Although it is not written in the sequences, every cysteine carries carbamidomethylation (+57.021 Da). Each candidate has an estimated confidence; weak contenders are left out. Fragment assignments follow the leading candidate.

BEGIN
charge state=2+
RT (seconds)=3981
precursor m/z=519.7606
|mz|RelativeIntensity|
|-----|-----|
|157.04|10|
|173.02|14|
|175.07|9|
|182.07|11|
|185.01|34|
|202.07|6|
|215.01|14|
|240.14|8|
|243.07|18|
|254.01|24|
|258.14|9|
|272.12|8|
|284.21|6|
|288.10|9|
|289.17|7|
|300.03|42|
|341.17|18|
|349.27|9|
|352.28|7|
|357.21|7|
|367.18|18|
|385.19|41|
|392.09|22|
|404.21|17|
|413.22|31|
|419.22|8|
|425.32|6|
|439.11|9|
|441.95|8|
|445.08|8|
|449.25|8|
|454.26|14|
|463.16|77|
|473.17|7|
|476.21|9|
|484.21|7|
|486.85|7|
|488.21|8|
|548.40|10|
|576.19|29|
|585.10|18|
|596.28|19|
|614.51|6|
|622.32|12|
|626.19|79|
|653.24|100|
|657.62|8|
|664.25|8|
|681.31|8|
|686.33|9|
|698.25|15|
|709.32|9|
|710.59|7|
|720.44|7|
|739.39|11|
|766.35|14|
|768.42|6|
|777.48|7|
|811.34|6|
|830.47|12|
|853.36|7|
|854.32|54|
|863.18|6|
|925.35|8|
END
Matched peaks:
y1 +R: 175.07
y3 +CG: 392.09
y4 +A: 463.16
y5 +Y: 626.19
y6 +L: 739.39
y7 +D: 854.32
y8 +A: 925.35
b2 +IA: 185.01
b3 +D: 300.03
b4 +L: 413.22
b5 +Y: 576.19
y2-NH3: 215.01
y4-H2O: 445.08
a3: 272.12
a2 or y1-H2O: 157.04
Candidate peptides:
1. IADLYACGR - high, 99%
PTMs: only the fixed ones
Backbone bonds with an ion: 7 of 8
Observed mass: 1037.507 Da
Order taken from the database: C7-G8

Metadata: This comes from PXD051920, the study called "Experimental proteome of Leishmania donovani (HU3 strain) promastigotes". Organism(s): Leishmania donovani. Sample details: strain: HU3; material: promastigote cells; time: mid-logarithmic growth phase; medium: RPMI with 10% fetal bovine serum and hemin. The protease here was trypsin. Instrument: LTQ Orbitrap Velos. MS2 resolution: low (0.5 m/z tolerance).